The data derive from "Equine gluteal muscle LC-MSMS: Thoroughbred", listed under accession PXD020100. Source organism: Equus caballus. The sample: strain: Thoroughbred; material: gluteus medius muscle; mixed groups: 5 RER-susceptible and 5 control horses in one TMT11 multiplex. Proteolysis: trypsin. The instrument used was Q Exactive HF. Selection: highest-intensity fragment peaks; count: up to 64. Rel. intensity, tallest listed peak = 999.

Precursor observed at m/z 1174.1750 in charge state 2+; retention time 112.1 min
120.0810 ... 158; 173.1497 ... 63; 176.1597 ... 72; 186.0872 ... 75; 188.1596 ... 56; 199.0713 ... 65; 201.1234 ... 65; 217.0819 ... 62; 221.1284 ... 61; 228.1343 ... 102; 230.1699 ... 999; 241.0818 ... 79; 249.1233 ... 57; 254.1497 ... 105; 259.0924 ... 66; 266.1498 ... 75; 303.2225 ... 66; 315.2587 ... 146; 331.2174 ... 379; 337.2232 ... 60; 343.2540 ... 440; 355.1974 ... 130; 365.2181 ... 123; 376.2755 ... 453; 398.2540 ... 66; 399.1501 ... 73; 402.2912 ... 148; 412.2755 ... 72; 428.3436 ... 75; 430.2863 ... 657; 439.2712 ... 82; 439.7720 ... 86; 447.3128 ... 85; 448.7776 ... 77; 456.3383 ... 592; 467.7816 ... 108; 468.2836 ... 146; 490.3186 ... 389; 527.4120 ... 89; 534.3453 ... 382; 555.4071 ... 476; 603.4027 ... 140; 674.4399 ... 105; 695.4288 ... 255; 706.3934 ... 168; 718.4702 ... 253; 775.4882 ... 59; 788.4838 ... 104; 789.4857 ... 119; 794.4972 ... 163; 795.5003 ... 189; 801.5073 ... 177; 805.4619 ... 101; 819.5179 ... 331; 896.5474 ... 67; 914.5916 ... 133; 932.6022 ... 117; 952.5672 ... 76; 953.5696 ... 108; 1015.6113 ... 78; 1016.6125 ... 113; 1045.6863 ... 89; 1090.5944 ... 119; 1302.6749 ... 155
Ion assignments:
376.2755	y_1
447.3128	y_2
534.3453	y_3
706.3934	y_5
805.4619	y_6
1090.5944	y_9
1302.6749	y_11
343.2540	b_1
456.3383	b_2
555.4071	b_3
718.4702	b_4
819.5179	b_5
932.6022	b_6
1045.6863	b_7
430.2863	y_2-17
801.5073	b_5-18
914.5916	b_6-18
315.2587	a_1
428.3436	a_2
527.4120	a_3
399.1501	int(PDGE)
230.1699	cleaved tag
Rank 1: [TMT6plex]-LLVYTILPDGEVVGDSAK[TMT6plex] (99%)
Modified residues: a TMT 6/10/11-plex tag on the N-terminus and a TMT 6/10/11-plex tag on K18
Mass error: -4.2 ppm
Backbone bonds with an ion: 13 of 17
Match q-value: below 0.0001
Source protein: Alpha-2-macroglobulin (A2M, F6RI47)
Taxon: Equus caballus
Order not shown by the fragments: P8-D9, G10-V12, G14-D15
Further peaks fit a co-eluting peptide: [TMT6plex]-TVPPAVTGITFLSGGQSEEEASINLNAINK[TMT6plex] (3+), giving y_2 490.3186, y_3 603.4027, y_4 674.4399, b_5 695.4288, y_5 788.4838, b_6 794.4972, b_8 952.5672, y_7 1015.6113